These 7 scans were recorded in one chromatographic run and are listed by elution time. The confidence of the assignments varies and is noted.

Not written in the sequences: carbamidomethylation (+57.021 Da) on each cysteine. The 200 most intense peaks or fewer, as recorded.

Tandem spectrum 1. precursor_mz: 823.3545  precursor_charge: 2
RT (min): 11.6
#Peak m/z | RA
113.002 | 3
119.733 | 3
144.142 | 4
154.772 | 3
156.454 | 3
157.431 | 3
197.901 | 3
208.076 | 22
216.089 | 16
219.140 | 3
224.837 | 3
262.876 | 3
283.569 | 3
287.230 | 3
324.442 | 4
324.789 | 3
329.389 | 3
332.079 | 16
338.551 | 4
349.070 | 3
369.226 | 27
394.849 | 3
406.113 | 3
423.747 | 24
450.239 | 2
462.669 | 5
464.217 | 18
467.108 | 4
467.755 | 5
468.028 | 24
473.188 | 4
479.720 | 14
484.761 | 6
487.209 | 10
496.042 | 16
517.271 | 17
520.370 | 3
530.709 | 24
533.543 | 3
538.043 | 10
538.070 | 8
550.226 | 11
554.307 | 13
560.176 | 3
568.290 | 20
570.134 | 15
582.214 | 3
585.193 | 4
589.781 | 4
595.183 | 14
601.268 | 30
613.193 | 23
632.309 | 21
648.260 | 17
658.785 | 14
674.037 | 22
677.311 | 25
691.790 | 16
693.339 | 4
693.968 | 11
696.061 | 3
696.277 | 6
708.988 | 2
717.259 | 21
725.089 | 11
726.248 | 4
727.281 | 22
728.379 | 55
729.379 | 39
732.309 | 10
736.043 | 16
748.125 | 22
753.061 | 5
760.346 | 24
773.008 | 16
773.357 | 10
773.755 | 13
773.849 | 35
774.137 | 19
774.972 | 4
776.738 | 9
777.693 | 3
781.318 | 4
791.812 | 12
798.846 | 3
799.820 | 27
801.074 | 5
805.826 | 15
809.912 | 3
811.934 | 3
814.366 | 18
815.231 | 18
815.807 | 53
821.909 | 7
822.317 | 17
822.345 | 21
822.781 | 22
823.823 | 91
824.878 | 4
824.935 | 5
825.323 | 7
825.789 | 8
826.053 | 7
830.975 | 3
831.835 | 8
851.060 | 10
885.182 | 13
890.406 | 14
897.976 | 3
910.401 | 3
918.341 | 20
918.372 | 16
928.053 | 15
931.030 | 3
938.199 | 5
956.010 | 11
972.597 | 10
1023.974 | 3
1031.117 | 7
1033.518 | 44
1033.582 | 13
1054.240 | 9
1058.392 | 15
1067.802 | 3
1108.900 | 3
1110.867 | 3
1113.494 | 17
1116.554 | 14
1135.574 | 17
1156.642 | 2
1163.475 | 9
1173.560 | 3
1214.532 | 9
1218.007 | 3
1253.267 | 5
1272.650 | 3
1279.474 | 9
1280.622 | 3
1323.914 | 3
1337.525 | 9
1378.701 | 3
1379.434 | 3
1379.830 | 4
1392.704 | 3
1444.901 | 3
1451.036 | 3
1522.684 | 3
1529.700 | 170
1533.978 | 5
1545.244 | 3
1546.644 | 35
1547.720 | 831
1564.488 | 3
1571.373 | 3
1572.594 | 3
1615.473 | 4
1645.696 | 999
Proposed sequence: S[Phospho]SQETPAHSSGQPPR, 0.75; SS[Phospho]QETPAHSSGQPPR, 0.10
Identified fragments for the leading candidate: 369.226 y3 +PPR, 554.307 y5 +GQ, 728.379 y7 +SS, 1033.518 y10 +PAH, 517.271 y10++, 632.309 y12++ +ET, 613.193 b5, 918.341 b8 +PAH, 1116.554 y11-H2O, 595.183 b5-H2O, 727.281 b14-H2O++, 585.193 a5, 814.366 parent-H2O++, 1645.696 parent, 729.379 y7 iso1

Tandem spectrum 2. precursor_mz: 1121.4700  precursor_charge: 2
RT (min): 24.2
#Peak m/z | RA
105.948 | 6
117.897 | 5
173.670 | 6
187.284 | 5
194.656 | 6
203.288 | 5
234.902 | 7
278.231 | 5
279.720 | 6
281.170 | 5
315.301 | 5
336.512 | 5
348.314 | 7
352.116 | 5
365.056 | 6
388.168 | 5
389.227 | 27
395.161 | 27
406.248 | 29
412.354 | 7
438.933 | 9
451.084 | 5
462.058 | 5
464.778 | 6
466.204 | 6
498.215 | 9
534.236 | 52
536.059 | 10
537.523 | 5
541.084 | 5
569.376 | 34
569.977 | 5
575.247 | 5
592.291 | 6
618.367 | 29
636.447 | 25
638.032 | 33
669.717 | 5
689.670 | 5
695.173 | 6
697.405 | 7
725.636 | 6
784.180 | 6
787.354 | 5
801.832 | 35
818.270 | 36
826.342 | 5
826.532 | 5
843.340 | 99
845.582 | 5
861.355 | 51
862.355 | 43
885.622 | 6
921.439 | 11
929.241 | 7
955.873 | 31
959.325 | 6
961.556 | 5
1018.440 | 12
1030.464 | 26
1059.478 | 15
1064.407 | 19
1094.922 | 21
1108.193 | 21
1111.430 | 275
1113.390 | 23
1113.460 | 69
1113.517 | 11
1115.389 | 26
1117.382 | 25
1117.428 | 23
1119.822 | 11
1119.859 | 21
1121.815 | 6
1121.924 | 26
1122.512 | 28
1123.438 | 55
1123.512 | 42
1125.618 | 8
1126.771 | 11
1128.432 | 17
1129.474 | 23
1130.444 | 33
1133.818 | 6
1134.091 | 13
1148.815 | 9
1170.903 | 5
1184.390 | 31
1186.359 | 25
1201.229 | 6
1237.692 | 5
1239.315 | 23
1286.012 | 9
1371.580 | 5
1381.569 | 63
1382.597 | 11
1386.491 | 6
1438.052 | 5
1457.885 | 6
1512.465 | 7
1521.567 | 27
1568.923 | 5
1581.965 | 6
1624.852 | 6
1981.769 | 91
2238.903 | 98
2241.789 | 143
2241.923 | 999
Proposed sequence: FIQQTY[Phospho]PSGGEEQAQYCR, 0.60
Identified fragments: 498.215 y3 +YCR, 1381.569 y12, 1981.769 y16, 861.355 b6, 1123.438 y9-NH3, 843.340 b6-H2O, 2241.923 parent, 862.355 b6 iso1

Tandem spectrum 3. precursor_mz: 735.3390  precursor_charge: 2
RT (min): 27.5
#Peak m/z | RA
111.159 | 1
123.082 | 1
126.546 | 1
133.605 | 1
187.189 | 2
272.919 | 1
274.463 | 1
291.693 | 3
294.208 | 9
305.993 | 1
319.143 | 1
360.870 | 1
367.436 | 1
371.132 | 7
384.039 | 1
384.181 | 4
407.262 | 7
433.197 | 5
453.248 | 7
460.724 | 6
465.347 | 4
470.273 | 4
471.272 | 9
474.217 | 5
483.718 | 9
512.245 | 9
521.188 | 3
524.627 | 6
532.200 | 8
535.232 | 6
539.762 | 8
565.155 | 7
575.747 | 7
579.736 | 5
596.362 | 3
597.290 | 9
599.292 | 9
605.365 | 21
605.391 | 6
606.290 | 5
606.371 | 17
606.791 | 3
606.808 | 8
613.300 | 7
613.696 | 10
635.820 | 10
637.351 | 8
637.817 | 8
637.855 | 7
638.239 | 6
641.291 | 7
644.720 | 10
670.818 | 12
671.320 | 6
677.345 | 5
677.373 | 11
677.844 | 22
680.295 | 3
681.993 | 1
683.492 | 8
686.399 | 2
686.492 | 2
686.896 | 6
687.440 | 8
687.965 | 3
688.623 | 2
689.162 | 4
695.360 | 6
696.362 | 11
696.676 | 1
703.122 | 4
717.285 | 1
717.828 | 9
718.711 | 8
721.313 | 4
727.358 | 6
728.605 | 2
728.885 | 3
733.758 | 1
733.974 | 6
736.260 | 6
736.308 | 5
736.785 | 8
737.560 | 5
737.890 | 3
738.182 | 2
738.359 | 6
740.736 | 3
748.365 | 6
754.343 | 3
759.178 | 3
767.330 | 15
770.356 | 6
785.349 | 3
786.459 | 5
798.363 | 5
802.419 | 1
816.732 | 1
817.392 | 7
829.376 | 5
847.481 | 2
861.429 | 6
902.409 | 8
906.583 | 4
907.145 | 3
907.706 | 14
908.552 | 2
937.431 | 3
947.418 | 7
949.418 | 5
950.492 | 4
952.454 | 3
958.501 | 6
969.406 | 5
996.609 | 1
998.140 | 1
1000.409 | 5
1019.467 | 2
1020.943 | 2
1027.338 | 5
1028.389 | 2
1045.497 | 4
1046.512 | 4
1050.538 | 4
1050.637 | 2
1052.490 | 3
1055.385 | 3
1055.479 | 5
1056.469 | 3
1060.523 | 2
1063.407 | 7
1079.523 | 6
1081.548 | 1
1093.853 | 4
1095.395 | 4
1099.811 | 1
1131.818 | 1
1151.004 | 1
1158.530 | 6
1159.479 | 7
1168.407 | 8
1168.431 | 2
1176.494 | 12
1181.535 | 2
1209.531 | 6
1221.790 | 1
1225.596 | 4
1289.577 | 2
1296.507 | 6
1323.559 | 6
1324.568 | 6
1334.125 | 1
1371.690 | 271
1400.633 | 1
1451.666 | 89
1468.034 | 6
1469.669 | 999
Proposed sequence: EERPEGS[Phospho]PTLFK, 0.90
Identified fragments: 407.262 y3 +LFK, 605.365 y5 +PT, 829.376 y7 +GS[Phospho], 1055.479 y9 +PE, 606.290 y10++ +R, 670.818 y11++ +E, 512.245 b4, 641.291 b5 +E, 1063.407 b9, 532.200 b9++, 1176.494 b10 +L, 1323.559 b11 +F, 754.343 y6-H2O, 597.290 y10-H2O++, 680.295 b6-H2O, 767.330 b7-H3PO4, 1159.479 b10-NH3, 539.762 b10-H3PO4++, 579.736 b10-H2O++, 1225.596 b11-H3PO4, 613.300 b11-H3PO4++, 1469.669 parent, 606.791 y10++ iso1, 671.320 y11++ iso1, 1324.568 b11 iso1

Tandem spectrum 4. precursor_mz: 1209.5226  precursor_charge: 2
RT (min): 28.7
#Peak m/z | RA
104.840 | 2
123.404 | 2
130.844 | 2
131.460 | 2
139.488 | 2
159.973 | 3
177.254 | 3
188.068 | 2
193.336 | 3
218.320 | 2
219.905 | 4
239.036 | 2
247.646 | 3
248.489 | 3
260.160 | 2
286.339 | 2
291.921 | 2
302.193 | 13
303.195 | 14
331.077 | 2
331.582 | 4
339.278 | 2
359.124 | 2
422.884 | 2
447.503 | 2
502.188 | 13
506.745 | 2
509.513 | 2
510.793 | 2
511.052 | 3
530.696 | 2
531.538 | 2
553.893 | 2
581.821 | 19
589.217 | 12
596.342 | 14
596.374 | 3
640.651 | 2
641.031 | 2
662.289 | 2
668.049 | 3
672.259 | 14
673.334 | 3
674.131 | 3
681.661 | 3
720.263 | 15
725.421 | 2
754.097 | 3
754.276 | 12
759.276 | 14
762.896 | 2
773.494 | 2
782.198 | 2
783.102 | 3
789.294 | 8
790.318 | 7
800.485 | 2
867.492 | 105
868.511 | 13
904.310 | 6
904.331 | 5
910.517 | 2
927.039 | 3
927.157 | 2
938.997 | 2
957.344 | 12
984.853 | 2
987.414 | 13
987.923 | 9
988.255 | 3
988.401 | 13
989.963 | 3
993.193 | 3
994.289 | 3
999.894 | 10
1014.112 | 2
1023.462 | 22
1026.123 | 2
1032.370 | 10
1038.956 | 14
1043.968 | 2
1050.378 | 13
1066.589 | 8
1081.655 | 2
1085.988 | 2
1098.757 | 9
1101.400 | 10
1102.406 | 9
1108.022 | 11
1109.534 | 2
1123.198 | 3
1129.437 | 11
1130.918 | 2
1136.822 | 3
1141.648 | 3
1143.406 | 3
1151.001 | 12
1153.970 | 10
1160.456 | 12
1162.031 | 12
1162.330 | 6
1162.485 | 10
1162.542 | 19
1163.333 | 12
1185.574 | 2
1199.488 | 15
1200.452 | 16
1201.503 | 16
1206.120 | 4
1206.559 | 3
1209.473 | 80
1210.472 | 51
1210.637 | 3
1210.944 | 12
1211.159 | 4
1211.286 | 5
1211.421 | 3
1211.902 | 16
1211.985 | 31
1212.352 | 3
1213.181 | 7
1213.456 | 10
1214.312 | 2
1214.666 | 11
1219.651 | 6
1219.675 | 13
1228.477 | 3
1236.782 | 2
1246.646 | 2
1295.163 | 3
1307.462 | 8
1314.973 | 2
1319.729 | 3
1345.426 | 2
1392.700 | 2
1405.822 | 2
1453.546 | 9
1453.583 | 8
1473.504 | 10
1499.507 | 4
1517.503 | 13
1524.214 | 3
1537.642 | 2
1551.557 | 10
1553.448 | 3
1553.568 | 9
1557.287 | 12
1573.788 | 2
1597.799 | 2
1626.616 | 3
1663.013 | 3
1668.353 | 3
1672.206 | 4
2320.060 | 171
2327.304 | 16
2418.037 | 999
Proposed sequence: DEEQSEADAGS[Phospho]GPPTPGPTTLGPK, 0.50; DEEQS[Phospho]EADAGSGPPTPGPTTLGPK, 0.05
Identified fragments for the leading candidate: 867.492 y9, 581.821 y12++ +PPT, 1219.675 y13 +G, 502.188 b4, 589.217 b5 +S, 789.294 b7 +EA, 904.331 b8 +D, 1032.370 b10 +AG, 1551.557 b15, 957.344 b9-H2O, 1101.400 b11-H3PO4, 1453.583 b15-H3PO4, 2418.037 parent, 1102.406 b11-H3PO4 iso1

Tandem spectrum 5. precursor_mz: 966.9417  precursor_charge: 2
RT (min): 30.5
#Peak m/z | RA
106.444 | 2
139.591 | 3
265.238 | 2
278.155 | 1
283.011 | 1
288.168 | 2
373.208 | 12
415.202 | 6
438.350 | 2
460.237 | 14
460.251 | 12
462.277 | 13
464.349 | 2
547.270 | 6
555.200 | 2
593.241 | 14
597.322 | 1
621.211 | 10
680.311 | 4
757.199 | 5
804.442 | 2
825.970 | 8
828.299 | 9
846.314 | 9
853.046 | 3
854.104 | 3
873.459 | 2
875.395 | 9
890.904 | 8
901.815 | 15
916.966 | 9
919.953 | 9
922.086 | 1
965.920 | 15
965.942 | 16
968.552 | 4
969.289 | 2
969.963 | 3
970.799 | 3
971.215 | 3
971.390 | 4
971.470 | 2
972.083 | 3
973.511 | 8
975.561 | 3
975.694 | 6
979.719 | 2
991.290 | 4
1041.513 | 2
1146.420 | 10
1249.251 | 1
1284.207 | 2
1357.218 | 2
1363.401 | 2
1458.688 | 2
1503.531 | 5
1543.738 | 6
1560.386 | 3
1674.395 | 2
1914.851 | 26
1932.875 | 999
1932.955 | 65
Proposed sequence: FRS[Phospho]PYDGNETLLSPEK, 0.35; FRSPY[Phospho]DGNETLLSPEK, 0.25
Identified fragments for the leading candidate: 373.208 y3 +PEK, 460.237 y4 +S, 846.314 b6, 1146.420 b9 +GNE, 828.299 b6-H2O, 1932.875 parent

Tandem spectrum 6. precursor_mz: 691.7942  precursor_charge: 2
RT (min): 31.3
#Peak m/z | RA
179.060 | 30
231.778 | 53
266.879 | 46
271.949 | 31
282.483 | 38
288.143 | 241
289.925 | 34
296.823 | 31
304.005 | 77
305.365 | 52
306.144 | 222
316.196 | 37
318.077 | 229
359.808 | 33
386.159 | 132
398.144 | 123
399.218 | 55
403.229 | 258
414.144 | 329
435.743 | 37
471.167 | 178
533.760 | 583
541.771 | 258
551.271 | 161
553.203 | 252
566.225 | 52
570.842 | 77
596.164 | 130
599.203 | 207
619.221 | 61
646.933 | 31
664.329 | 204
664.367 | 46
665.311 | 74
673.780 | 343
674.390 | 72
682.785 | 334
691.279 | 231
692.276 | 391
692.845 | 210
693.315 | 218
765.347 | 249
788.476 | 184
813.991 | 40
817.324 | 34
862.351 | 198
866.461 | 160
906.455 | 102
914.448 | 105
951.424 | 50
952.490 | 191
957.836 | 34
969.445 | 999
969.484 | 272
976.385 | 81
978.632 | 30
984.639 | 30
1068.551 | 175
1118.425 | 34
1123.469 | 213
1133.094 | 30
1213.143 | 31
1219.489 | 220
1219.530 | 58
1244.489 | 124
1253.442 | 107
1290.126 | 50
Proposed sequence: Y[Phospho]GIGFTNM[Oxidation]VER, 0.95
Identified fragments: 403.229 y3 +VER, 765.347 y6 +TNM[Oxidation], 969.445 y8 +GF, 541.771 y9++ +I, 414.144 b3 +Y[Phospho]GI, 471.167 b4 +G, 951.424 y8-H2O, 682.785 parent-H2O++, 306.144 internal GFT

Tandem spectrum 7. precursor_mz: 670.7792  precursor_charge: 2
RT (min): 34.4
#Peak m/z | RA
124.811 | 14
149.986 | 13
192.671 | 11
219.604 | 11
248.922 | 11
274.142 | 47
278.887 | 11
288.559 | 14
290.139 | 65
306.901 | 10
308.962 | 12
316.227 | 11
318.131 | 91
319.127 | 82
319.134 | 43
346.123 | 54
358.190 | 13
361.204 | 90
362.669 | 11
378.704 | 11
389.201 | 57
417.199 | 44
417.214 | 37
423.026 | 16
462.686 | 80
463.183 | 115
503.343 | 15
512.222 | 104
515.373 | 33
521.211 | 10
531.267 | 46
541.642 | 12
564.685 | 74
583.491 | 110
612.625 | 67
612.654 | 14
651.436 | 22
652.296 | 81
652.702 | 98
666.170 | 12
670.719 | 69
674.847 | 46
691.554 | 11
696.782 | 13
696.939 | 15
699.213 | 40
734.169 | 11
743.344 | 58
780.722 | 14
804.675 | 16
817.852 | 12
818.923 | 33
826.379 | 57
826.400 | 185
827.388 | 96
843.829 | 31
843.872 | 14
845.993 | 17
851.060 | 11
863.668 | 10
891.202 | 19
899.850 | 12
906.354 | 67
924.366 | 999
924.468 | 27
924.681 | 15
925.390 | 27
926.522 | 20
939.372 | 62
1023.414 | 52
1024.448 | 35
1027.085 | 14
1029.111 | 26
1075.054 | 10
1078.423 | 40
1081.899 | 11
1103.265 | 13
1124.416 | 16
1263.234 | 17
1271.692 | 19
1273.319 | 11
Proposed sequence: MWVPES[Phospho]PVCR, 0.80
Identified fragments: 531.267 y4, 924.366 y7 +PES[Phospho], 462.686 y7++, 1023.414 y8 +V, 512.222 y8++, 318.131 b2 +MW, 417.199 b3 +V, 826.379 y7-H3PO4, 906.354 y7-H2O, 389.201 a3, 319.134 b2 iso1

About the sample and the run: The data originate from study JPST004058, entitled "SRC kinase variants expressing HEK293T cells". Organism: Homo sapiens. Conditions of this sample: strain: HEK293T; material: cell lysate; extract: TiO2 phosphopeptide enrichment. Protein digestion was performed with trypsin.